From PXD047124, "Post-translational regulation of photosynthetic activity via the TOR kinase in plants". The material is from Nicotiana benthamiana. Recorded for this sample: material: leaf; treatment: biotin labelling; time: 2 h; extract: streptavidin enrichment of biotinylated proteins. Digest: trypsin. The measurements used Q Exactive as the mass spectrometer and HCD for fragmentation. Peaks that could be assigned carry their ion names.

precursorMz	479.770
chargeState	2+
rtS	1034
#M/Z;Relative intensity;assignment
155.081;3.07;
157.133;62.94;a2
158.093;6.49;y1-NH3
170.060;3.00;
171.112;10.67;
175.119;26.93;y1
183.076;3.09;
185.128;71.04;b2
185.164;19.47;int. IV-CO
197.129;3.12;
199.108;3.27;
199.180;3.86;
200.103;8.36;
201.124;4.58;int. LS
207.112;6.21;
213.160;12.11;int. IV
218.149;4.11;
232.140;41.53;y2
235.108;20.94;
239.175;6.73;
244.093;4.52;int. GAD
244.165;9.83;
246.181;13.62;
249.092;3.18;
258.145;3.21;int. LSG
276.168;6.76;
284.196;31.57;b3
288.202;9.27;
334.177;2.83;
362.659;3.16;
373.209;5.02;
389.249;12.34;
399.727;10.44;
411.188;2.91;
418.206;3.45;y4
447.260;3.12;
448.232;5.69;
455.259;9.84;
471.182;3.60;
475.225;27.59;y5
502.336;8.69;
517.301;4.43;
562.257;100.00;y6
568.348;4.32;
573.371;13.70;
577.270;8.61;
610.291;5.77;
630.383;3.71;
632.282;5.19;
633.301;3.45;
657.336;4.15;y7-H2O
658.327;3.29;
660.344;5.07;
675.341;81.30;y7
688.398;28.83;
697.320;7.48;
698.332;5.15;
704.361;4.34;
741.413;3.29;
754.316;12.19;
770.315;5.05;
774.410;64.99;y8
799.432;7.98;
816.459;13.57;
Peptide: AIVLSGADGR (high)
PTMs: none
Elemental formula: C40H71N13O14
Calculated mass: 957.5243 Da
Intensity explained: 63%
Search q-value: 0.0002
Neutral mass: 957.525 Da
Order not fixed by the main ion series: A1-I2, A7-D8